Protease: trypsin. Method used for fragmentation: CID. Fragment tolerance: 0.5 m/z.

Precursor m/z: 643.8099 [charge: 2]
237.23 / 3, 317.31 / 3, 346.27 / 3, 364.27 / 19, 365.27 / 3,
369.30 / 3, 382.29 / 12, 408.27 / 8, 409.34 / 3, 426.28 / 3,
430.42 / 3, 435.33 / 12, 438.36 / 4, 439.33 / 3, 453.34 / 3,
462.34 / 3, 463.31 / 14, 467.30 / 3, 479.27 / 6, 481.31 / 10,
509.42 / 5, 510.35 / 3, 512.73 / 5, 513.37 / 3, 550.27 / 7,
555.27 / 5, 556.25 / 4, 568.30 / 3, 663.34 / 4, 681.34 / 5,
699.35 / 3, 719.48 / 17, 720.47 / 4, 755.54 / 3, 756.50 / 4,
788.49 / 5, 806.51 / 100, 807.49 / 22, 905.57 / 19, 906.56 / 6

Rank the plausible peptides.
EDHVSMGTIAAR
How sure: very high
Other possibilities: none in contention

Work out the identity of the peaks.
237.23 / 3 [unassigned], 317.31 / 3 [y3], 346.27 / 3 [unassigned], 364.27 / 19 [b3-H2O], 365.27 / 3 [b3-H2O iso1],
369.30 / 3 [unassigned], 382.29 / 12 [b3], 408.27 / 8 [unassigned], 409.34 / 3 [unassigned], 426.28 / 3 [unassigned],
430.42 / 3 [y4], 435.33 / 12 [unassigned], 438.36 / 4 [unassigned], 439.33 / 3 [unassigned], 453.34 / 3 [unassigned],
462.34 / 3 [unassigned], 463.31 / 14 [b4-H2O], 467.30 / 3 [unassigned], 479.27 / 6 [unassigned], 481.31 / 10 [b4],
509.42 / 5 [unassigned], 510.35 / 3 [unassigned], 512.73 / 5 [unassigned], 513.37 / 3 [unassigned], 550.27 / 7 [b5-H2O],
555.27 / 5 [unassigned], 556.25 / 4 [unassigned], 568.30 / 3 [b5], 663.34 / 4 [unassigned], 681.34 / 5 [b6-H2O],
699.35 / 3 [b6], 719.48 / 17 [y7], 720.47 / 4 [y7 iso1], 755.54 / 3 [unassigned], 756.50 / 4 [b7],
788.49 / 5 [y8-H2O], 806.51 / 100 [y8], 807.49 / 22 [y8 iso1], 905.57 / 19 [y9], 906.56 / 6 [y9 iso1]

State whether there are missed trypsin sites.
There are none.

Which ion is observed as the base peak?
The ion observed at m/z 806.51 is y8. It represents the last 8 residues (SMGTIAAR), charge 1+.

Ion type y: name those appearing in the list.
y3, y4, y7, y8 and y9.

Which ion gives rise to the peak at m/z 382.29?
That peak, m/z 382.29, is b3: the first 3 residues (EDH), charge 1+.